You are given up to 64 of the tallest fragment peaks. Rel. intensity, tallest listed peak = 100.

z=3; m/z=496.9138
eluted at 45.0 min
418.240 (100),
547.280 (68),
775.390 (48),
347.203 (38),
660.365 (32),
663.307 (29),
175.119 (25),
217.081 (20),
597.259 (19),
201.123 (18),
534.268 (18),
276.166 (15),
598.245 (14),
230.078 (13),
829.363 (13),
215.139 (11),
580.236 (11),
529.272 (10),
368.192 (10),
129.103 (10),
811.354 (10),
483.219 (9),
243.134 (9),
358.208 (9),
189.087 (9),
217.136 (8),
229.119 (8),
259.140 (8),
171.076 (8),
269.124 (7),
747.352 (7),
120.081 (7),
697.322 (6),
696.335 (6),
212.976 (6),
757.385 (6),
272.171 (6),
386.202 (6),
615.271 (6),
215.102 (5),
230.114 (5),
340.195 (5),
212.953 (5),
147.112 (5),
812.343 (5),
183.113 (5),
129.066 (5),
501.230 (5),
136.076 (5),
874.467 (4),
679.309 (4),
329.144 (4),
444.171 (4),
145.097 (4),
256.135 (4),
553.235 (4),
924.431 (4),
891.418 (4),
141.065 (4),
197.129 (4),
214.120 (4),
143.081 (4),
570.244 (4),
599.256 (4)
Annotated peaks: 175.119 [y(1) +R], 276.166 [y(2) +T], 347.203 [y(3) +A], 418.240 [y(4) +A], 547.280 [y(5) +E], 660.365 [y(6) +L], 775.390 [y(7) +D], 874.467 [y(8) +V], 129.066 [b(2) +AG], 230.114 [b(3) +T], 386.202 [b(5) +GV], 501.230 [b(6) +D], 615.271 [b(7) +N], 829.363 [b(9) +VD], 259.140 [y(2)-NH3], 529.272 [y(5)-H2O], 757.385 [y(7)-H2O], 269.124 [b(4)-H2O], 368.192 [b(5)-H2O], 483.219 [b(6)-H2O], 597.259 [b(7)-H2O], 598.245 [b(7)-NH3], 696.335 [b(8)-H2O], 697.322 [b(8)-NH3], 811.354 [b(9)-H2O], 812.343 [b(9)-NH3], 924.431 [b(10)-H2O], 358.208 [a(5)], 143.081 [int AA], 201.123 [int DL-CO], 214.120 [int NV], 215.102 [int VD], 215.139 [int LE-CO], 229.119 [int DL], 230.078 [int DN], 243.134 [int LE], 329.144 [int VDN], 444.171 [int DNVD]
Best candidate: AGTGVDNVDLEAATR
Confidence in the match: 99%
Chemical formula: C60H101N19O25 | Calculated monoisotopic mass: 1487.7216 Da | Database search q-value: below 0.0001 | Protein match: D-3-phosphoglycerate dehydrogenase (PHGDH, Q5EAD2) | Protein positions: 76-90 | Taxon: Bos taurus

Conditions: The material is from Bos taurus. Experimental condition: strain: German Holstein; material: kidney cortex and medulla; medium: total mixed ration, 15% crude protein. Peptides were generated by digestion with trypsin. These spectra were measured on Q Exactive HF.